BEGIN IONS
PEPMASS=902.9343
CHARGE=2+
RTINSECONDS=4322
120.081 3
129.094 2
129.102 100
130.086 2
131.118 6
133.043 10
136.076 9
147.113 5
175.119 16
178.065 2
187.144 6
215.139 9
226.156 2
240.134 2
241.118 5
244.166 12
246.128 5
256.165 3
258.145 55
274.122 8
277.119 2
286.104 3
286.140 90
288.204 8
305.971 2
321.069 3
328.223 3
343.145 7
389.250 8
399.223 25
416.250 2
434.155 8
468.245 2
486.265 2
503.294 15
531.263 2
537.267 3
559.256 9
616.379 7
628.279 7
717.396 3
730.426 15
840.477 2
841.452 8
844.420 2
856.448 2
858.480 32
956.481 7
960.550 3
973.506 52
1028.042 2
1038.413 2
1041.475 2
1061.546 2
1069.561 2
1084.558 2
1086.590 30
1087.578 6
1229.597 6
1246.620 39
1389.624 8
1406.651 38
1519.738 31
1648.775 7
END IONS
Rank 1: [Carbamidomethyl]-VELC[Carbamidomethyl]C[Carbamidomethyl]IDQNLNTLR
Reliability: probable
Modifications: carbamidomethylation on the N-terminus, carbamidomethylation on C4 and carbamidomethylation on C5
Calculated mass: 1803.8608 Da
Error: -3.7 ppm
Intensity explained: 86%
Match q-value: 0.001
Protein's organism: Clostridioides difficile
Observed mass: 1803.854 Da
Residues whose order the peaks leave open: none
Ion assignments:
175.12 y1+
288.20 y2+
389.25 y3+
503.29 y4+
616.38 y5+
730.43 y6+
858.48 y7+
973.51 y8+
1086.59 y9+
1246.62 y10+
1406.65 y11+
1519.74 y12+
1648.78 y13+
286.14 b2+
399.22 b3+
559.26 b4+
486.27 y4-NH3+
841.45 y7-NH3+
956.48 y8-NH3+
1069.56 y9-NH3+
1229.60 y10-NH3+
1389.62 y11-NH3+
129.10 a1+
258.15 a2+
531.26 a4+
187.14 int(TL-CO)
215.14 int(TL)
246.13 int(LC[Carbamidomethyl]-CO)
274.12 int(LC[Carbamidomethyl])
321.07 int(C[Carbamidomethyl]C[Carbamidomethyl])
434.16 int(LC[Carbamidomethyl]C[Carbamidomethyl])
133.04 imm. C(cam)

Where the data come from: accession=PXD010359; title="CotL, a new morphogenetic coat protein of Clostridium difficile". Species of origin: Clostridioides difficile 630. Experimental condition: strain: 630; material: spores; extract: total spore proteins, urea 8 M. Enzyme: trypsin. Fragment spectra were generated by HCD and measured on Q Exactive HF.